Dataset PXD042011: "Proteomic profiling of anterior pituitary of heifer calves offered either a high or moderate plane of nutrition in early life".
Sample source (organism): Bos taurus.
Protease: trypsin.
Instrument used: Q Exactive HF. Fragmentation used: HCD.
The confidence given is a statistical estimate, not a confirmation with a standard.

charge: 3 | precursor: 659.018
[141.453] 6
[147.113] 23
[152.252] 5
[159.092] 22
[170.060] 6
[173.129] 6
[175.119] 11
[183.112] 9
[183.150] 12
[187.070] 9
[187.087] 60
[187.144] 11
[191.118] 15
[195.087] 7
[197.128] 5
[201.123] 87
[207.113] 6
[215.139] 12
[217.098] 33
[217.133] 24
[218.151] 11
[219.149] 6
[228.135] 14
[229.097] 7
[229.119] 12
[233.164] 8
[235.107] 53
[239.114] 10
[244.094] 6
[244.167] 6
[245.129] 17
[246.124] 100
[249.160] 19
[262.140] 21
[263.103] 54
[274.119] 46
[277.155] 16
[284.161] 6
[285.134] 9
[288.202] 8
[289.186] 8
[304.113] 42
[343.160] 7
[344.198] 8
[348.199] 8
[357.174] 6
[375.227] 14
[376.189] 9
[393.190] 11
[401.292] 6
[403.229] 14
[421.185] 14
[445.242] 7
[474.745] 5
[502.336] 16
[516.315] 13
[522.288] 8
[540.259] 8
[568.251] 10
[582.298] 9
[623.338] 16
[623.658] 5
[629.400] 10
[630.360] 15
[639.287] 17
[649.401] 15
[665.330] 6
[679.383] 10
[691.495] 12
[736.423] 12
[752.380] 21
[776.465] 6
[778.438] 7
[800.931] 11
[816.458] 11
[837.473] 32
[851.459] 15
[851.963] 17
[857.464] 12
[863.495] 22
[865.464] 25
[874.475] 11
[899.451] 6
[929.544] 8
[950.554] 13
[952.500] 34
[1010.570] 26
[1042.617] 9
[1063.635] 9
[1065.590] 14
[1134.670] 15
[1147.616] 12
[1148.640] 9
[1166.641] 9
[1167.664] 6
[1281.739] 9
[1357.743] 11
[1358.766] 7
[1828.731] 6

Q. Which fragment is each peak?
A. 147.113: y1, 159.092: immonium W, 246.124: a2, 262.140: y2, 274.119: b2, 375.227: y3, 376.189: FID internal, 421.185: b7^2+, 522.288: y4, 568.251: PEGHF internal, 623.338: y5, 639.287: PEGHFA internal, 736.423: y6, 837.473: y7, 851.459: y15^2+, 851.963: y15^2+ isotope, 857.464: b15^2+, 950.554: y8, 1063.635: y9, 1134.670: y10, 1281.739: y11

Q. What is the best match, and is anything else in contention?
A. SWPEGHFAIITLTFIDK
Confidence: secure
Close rivals: none

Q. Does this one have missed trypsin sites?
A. No.

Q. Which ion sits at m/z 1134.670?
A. Ion y10 is the peak at m/z 1134.670: the last 10 residues (AIITLTFIDK), charge 1+.